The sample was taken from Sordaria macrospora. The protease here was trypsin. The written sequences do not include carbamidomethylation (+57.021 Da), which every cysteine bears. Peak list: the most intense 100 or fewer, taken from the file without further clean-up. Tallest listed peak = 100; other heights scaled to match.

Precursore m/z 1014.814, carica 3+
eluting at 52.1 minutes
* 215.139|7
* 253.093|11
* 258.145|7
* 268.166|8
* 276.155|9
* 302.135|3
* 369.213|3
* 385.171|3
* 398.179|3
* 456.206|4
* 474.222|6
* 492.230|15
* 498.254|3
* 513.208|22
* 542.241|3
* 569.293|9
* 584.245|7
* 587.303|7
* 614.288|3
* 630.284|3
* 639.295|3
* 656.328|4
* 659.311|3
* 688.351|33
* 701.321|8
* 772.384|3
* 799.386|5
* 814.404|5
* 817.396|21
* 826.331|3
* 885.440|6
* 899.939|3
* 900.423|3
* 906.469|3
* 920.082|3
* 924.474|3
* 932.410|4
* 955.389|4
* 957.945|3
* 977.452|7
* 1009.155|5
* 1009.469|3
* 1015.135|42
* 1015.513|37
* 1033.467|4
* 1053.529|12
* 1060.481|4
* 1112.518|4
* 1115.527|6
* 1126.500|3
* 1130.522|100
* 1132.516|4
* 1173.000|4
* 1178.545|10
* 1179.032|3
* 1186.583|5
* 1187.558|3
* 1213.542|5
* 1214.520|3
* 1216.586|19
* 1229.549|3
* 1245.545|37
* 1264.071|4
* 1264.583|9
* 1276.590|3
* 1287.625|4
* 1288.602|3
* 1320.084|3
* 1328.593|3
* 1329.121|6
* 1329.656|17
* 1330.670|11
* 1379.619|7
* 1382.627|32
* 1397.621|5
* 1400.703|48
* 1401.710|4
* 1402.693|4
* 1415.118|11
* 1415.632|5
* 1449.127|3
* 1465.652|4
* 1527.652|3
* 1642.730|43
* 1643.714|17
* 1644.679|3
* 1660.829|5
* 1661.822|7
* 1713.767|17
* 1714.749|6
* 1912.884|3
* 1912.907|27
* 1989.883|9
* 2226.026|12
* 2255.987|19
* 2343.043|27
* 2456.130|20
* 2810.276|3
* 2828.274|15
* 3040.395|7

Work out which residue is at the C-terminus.
It is lysine (K).

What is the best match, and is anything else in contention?
ITATEALSHEYLAPYHDPTDEPVSEEK (confidence 99%)

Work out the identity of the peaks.
276.155 = y2; 492.230 = y4; 688.351 = y6; 817.396 = y7; 932.410 = y8; 1033.467 = y9; 1130.522 = y10; 1245.545 = y11; 1382.627 = y12; 1642.730 = y14; 1713.767 = y15; 1989.883 = y17; 2255.987 = y19; 2343.043 = y20; 2456.130 = y21; 1264.071 = y22++; 1328.593 = y23++; 2828.274 = y25; 215.139 = b2; 587.303 = b6; 924.474 = b9; 1053.529 = b10; 1216.586 = b11; 1329.656 = b12; 1400.703 = b13; 1660.829 = b15; 1912.907 = b17; 2226.026 = b20; 258.145 = y2-H2O; 474.222 = y4-H2O; 799.386 = y7-H2O; 1112.518 = y10-H2O; 1527.652 = y13-H2O; 1320.084 = y23-NH3++; 2810.276 = y25-H2O; 268.166 = b3-H2O; 369.213 = b4-H2O; 498.254 = b5-H2O; 569.293 = b6-H2O; 906.469 = b9-H2O; 656.328 = b12-H2O++; 1009.155 = parent-NH3+++; 253.093 = internal HD; 302.135 = internal ATE; 398.179 = internal PYH; 513.208 = internal PYHD; 542.241 = internal PVSEE; 639.295 = internal PTDEPV; 1264.583 = y22++ iso1; 1330.670 = b12 iso1; 1401.710 = b13 iso1; 1661.822 = b15 iso1

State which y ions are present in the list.
y2, y4, y6, y7, y8, y9, y10, y11, y12, y14, y15, y17, y19, y20, y21, y22, y23 and y25.

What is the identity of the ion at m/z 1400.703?
m/z 1400.703 is b13: the first 13 residues (ITATEALSHEYLA), charge 1+.

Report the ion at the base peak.
m/z 1130.522 is identified as y10, representing the last 10 residues (PTDEPVSEEK), charge 1+.